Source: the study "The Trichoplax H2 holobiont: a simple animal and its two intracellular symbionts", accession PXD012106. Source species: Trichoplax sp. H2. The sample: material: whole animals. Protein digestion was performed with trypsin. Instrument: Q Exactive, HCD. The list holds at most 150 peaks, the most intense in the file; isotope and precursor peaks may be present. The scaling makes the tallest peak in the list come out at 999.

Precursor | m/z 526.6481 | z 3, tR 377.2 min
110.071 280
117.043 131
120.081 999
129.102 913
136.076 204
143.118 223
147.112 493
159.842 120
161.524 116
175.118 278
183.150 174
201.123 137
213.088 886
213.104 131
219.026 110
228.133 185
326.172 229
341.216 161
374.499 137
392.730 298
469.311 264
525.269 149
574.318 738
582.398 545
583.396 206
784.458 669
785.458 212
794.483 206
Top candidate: KLVQIPDPLDQAIK
Confidence: 90%
Modified residues: none | Molecular formula: C72H124N18O21 | Theoretical neutral mass: 1576.9188 Da | Precursor error: +2.3 ppm | Protein: N-alpha-acetyltransferase 15, NatA auxiliary subunit (TRIADDRAFT_25871, B3RYH3) | Location: 633-646 | Precursor neutral mass: 1576.922 Da
Ion assignments: 129.102 (y1-H2O); 147.112 (y1); 326.172 (internal-IPD); 341.216 (internal-LVQ); 392.730 (y7++); 469.311 (b4); 574.318 (y5); 582.398 (b5); 583.396 (b5 isotope); 784.458 (y7); 785.458 (y7 isotope); 794.483 (b7)